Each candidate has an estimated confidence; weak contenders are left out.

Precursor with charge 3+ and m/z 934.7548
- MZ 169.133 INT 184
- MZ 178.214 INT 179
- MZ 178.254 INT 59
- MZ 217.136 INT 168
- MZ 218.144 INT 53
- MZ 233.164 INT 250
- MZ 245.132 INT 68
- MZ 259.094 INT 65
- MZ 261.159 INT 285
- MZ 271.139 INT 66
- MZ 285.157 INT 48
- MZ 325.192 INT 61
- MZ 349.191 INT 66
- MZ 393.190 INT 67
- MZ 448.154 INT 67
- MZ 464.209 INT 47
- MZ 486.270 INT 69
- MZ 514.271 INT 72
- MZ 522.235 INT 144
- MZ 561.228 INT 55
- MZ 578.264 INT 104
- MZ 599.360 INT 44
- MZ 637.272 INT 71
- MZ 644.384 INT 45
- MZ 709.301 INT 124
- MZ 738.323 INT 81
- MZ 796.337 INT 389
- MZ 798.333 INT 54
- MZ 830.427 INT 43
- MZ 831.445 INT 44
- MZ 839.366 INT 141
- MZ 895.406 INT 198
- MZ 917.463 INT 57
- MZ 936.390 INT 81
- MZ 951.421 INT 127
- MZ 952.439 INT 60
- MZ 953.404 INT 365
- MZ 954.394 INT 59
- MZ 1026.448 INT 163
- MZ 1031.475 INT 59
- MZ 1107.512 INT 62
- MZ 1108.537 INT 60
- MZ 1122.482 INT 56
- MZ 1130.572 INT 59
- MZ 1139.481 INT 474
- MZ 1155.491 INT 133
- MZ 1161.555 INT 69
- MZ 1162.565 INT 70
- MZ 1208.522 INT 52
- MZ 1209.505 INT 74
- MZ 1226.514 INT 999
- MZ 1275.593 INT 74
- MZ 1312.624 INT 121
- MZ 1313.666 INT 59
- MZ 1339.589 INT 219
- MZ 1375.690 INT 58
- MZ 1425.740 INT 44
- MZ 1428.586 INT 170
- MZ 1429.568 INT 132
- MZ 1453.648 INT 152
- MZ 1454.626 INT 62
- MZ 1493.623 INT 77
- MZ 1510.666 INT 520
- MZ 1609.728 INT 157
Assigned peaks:
y3 +MAK: 349.191
y4 +D: 464.209
y5 +N: 578.264
y6 +M: 709.301
y7 +S: 796.337
y8 +V: 895.406
y9 +M: 1026.448
y10 +E: 1155.491
y13 +GSE: 1428.586
b2 +LM: 245.132
b5 +NSD: 561.228
b8 +FKD: 951.421
b10 +PL: 1161.555
b11 +N: 1275.593
a2: 217.136
int NVG: 271.139
int MNSD: 448.154
b10 isotope: 1162.565
ID: LMNSDFKDPLNVGSEEMVSMNDMAK 99%
Backbone bonds with an ion: 14 of 24 | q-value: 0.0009
Another precursor seems to contribute: LFVGNLSWNTTDESMR [z=2] - b2 261.159, y3 393.190, y4 522.235, y8 953.404, y9 1139.481, y10 1226.514, y11 1339.589, y12 1453.648, y13 1510.666, y14 1609.728

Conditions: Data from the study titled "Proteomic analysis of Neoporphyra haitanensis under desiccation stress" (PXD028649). The sample was taken from Pyropia haitanensis. Sample details: material: thalli; treatment: hydrated (control). Digestion was done with trypsin. Fragment spectra were generated by HCD and measured on Orbitrap Fusion Lumos.